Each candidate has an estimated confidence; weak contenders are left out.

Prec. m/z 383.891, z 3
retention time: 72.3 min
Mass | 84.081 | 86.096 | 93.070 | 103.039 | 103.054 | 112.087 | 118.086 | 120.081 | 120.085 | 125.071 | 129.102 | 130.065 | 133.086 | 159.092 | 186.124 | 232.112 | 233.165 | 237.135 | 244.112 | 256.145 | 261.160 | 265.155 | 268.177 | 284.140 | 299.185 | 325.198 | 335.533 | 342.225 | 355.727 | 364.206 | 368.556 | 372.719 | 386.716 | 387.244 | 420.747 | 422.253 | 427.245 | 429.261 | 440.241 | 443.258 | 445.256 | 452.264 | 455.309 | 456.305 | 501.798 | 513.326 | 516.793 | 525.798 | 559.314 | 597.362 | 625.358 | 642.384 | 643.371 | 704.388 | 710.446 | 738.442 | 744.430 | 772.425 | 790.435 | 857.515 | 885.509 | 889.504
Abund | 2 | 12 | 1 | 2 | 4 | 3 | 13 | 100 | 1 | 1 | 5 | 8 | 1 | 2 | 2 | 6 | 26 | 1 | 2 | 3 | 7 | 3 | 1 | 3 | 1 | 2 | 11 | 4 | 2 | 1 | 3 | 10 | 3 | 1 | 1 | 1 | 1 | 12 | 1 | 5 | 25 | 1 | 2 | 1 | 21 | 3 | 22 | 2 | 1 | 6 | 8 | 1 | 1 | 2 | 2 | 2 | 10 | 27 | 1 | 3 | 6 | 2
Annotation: 120.081 Imm-F; 233.165 a2+; 445.256 y7++; 516.793 b8++; 501.798 y8++; 118.086 y1+; 86.096 Imm-L/I; 261.160 b2+; 885.509 b7+; 443.258 b7++; 342.225 int GKR; 284.140 int PW; 857.515 a7+; 256.145 int PW-CO; 265.155 y2+; 112.087 Imm-R-NH3; 186.124 int GK; 159.092 Imm-W; 889.504 y7+; 84.081 Imm-K-NH3; 455.309 int LGKR; 704.388 y5+; 440.241 int RPW
ID: FLGKRPWFV (confidence 98%)
PTMs: none | Theoretical neutral mass: 1148.6495 Da | From protein: Glutathione S-transferase Mu 4 (GSTM4, Q03013) | Organism: Homo sapiens | Precursor neutral mass: 1148.651 Da | Order not fixed by the main ion series: G3-K4, R5-W7

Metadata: The biological source of the sample is Homo sapiens. Experimental condition: run type: fraction series; strain: SK-N-MC expressing HLA-A*02:01; material: cells; health: Ewing sarcoma; treatment: interferon gamma; dose: 100 IU/mL; time: 24 h; extract: HLA class I peptides (bb7.2 immunoprecipitation); fraction: 1. Which protease was used? None; the peptides were measured undigested. The instrument in this experiment was Orbitrap Fusion; ions were fragmented by HCD.